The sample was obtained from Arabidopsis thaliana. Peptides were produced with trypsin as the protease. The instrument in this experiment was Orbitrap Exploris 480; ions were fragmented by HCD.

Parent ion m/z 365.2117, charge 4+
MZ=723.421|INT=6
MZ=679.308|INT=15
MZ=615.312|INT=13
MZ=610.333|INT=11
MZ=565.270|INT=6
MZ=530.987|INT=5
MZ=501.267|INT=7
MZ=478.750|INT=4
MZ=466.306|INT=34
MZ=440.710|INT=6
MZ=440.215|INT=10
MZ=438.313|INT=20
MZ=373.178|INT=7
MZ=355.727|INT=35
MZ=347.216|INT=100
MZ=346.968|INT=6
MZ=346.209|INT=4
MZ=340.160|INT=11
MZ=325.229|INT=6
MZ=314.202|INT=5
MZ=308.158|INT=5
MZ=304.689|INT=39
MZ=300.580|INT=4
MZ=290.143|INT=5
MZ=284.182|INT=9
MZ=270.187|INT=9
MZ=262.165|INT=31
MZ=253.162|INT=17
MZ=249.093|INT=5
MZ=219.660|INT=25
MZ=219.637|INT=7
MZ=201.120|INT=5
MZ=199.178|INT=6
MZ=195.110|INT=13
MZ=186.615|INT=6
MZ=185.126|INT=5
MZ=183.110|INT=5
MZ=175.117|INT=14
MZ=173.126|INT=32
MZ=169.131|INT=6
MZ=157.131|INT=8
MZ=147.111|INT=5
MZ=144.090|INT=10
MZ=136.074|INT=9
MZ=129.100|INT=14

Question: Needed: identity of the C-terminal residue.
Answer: Arginine, R.

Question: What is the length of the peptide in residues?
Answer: It contains 12 residues.

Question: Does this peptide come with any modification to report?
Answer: Yes, namely oxidation on M10.

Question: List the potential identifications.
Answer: IRPVLTVNKM[+15.9949]DR [near certain]

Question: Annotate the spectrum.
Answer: y1 at 175.117, y2 at 290.143, y4 at 565.270, y5 at 679.308, y5 2+ at 340.160, y7 2+ at 440.215, b2 at 270.187, b4 at 466.306, y3-CH4SO at 373.178, y5-CH4SO at 615.312, y5-CH4SO 2+ at 308.158, b2-NH3 at 253.162, a4 at 438.313, int(VLT) at 314.202

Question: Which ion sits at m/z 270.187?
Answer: The signal at m/z 270.187 corresponds to b2, namely the first 2 residues (IR), charge 1+.

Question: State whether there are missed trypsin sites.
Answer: Number missed: 1, directly after K9.